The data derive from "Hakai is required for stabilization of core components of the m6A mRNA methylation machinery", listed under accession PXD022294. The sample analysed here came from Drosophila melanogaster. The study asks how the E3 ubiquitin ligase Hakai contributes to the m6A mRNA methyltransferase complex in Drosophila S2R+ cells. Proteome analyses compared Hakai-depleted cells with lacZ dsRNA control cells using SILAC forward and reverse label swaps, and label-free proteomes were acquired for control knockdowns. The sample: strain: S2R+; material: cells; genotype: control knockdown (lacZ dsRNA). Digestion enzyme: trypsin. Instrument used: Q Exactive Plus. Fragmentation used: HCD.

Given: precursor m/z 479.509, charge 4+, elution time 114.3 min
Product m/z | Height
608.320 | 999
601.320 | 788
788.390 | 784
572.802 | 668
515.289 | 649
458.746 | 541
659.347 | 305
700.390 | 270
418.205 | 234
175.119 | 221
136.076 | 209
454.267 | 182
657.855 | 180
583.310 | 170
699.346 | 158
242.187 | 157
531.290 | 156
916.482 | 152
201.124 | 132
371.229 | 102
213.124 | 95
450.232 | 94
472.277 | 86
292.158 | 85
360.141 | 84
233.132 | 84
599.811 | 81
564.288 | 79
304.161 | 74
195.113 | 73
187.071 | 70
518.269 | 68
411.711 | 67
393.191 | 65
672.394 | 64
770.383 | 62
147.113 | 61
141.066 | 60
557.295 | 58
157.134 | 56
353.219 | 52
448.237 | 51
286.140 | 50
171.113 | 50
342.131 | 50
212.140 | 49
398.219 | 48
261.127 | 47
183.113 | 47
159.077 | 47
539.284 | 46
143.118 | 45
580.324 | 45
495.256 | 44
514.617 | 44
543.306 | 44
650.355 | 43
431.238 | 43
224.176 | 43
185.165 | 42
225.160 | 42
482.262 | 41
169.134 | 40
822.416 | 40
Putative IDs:
#1 KIETEVADLKEQLNER	99%
Share of listed intensity explained: 80% | Stretches of unproven order: K1-I2
Labelled peaks: 143.12 is internal VA-CO | 159.08 is internal AD-CO | 171.11 is internal VA | 175.12 is y1 | 187.07 is internal AD | 224.18 is b2-H2O | 225.16 is b2-NH3 | 242.19 is b2 | 286.14 is internal VAD | 292.16 is b5-H2O^2 | 304.16 is y2 | 342.13 is internal ETE-H2O | 353.22 is b3-H2O | 360.14 is internal ETE | 371.23 is b3 | 418.21 is y3 | 450.23 is y7-NH3^2 | 454.27 is b4-H2O | 458.75 is y7^2 | 472.28 is b4 | 515.29 is y8^2 | 531.29 is y4 | 564.29 is y9-NH3^2 | 572.80 is y9^2 | 583.31 is b5-H2O | 599.81 is y10-NH3^2 | 601.32 is b5 | 608.32 is y10^2 | 657.86 is y11^2 | 659.35 is y5 | 672.39 is a6 | 700.39 is b6 | 770.38 is y6-H2O | 788.39 is y6 | 916.48 is y7